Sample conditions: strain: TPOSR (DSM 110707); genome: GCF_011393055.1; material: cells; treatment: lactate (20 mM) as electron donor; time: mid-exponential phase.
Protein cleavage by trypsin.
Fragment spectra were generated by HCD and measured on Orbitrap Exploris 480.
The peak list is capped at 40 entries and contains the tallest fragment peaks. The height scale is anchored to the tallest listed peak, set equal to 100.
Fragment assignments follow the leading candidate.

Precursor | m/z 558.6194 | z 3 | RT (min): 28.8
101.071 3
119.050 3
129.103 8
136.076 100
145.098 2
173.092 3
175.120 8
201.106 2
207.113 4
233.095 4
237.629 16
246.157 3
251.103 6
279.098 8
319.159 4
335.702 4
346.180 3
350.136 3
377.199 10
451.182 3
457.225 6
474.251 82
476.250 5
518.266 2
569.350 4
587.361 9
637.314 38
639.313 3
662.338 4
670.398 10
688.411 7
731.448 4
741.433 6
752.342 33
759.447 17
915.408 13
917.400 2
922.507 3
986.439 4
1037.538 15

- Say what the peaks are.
  175.120 [y1 +R]; 246.157 [y2 +A]; 377.199 [y3 +M]; 474.251 [y4 +P]; 237.629 [y4 2+]; 637.314 [y5 +Y]; 319.159 [y5 2+]; 752.342 [y6 +D]; 915.408 [y7 +Y]; 986.439 [y8 +A]; 587.361 [b5]; 688.411 [b6 +T]; 759.447 [b7 +A]; 922.507 [b8 +Y]; 1037.538 [b9 +D]; 457.225 [y4-NH3]; 569.350 [b5-H2O]; 670.398 [b6-H2O]; 335.702 [b6-H2O 2+]; 741.433 [b7-H2O]; 731.448 [a7]; 145.098 [int TA-CO]; 173.092 [int TA]; 233.095 [int TM]; 251.103 [int YD-CO]; 279.098 [int YD]; 346.180 [int ITM]; 350.136 [int AYD]; 451.182 [int TAYD]; 136.076 [imm Y]

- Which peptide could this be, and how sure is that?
  KITMLTAYDYPMAR (99%)

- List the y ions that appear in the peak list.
  y1, y2, y3, y4, y5, y6, y7 and y8.

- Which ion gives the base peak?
  m/z 136.076 is imm Y: the immonium ion of tyrosine.

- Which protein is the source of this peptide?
  3-methyl-2-oxobutanoate hydroxymethyltransferase (panB, A0A1M6DZG1, Desulfofundulus thermosubterraneus), residues 20 to 33.